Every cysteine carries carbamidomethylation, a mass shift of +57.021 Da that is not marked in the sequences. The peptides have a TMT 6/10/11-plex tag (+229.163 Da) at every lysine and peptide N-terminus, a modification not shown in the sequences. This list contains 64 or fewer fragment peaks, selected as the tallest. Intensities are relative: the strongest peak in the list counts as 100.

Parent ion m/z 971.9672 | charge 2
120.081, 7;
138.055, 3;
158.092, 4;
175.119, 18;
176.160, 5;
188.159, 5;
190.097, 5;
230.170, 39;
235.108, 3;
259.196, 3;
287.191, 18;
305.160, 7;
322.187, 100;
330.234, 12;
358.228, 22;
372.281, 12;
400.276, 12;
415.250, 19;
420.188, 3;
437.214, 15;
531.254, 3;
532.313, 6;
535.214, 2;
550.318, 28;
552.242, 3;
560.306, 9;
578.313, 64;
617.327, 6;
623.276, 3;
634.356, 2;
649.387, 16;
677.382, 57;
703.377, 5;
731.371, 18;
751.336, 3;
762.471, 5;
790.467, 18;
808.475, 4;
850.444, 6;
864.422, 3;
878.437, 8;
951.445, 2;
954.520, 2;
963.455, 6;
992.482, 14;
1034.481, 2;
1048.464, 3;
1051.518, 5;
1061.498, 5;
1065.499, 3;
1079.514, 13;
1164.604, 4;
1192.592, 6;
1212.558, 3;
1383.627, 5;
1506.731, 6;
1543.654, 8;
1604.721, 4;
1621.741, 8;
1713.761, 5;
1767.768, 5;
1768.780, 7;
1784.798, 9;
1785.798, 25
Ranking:
* GLCGNFNSIQADDFR (99%)
Modified residues: only the fixed ones; Chemical formula: C80[13C]4H128N23[15N]O27S; Precursor mass error: -0.4 ppm; Peptide ends: one end was not made by the enzyme
Fragment ions: 120.081: immonium F, 158.092: y1-NH3, 175.119: y1, 230.170: tag ion, 259.196: a1, 287.191: b1, 305.160: y2-NH3, 322.187: y2, 372.281: a2, 400.276: b2, 420.188: y3-NH3, 437.214: y3, 532.313: a3, 535.214: y4-NH3, 552.242: y4, 560.306: b3, 617.327: b4, 623.276: y5, 703.377: a5, 731.371: b5, 751.336: y6, 850.444: a6, 864.422: y7, 878.437: b6, 951.445: y8, 963.455: precursor-NH3++, 992.482: b7, 1048.464: y9-NH3, 1051.518: a8, 1061.498: b8-H2O, 1065.499: y9, 1079.514: b8, 1164.604: a9, 1192.592: b9, 1212.558: y10, 1383.627: y12, 1506.731: b12, 1543.654: y13, 1604.721: b13-NH3, 1621.741: b13

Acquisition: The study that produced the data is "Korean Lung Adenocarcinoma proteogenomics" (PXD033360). The origin of the sample is Homo sapiens. The sample: material: lung tissue; clinical group: never-smoker lung adenocarcinoma without EGFR or ALK alteration; extract: tryptic peptides, high-pH reversed-phase fraction, global proteome; fraction: 15. The digest was prepared with trypsin. Acquired on Q Exactive with HCD.